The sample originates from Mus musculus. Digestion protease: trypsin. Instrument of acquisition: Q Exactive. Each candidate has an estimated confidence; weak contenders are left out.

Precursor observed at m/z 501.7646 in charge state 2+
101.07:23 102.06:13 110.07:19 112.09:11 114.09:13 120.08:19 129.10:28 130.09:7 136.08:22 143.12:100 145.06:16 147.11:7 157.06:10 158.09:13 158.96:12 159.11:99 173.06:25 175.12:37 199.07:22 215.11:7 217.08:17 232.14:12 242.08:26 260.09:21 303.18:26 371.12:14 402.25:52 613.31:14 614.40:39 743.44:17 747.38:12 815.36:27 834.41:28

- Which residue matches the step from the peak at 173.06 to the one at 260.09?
  The observed gap, 87.03, agrees with the residue mass of serine (S), 87.03.

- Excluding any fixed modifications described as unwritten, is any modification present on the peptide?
  No reportable modification.

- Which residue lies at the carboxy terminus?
  The residue is arginine (R).

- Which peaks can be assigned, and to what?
  - 175.12: y1 +R
- 232.14: y2 +G
- 303.18: y3 +A
- 402.25: y4 +V
- 614.40: y6 +IV
- 743.44: y7 +E
- 173.06: b2 +DG
- 260.09: b3 +S
- 158.09: y1-NH3
- 215.11: y2-NH3
- 242.08: b3-H2O
- 371.12: b4-H2O
- 145.06: a2
- 102.06: imm E
- 112.09: imm R-NH3

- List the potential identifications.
  DGSEIVVAGR
Match probability: 0.99

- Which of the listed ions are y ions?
  y1, y2, y3, y4, y6 and y7.

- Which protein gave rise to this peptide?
  Inter-alpha-trypsin inhibitor heavy chain H1 (Itih1, Q61702), residues 502 to 511 (other genes whose proteins hold it: 1).

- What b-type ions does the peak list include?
  b2 and b3.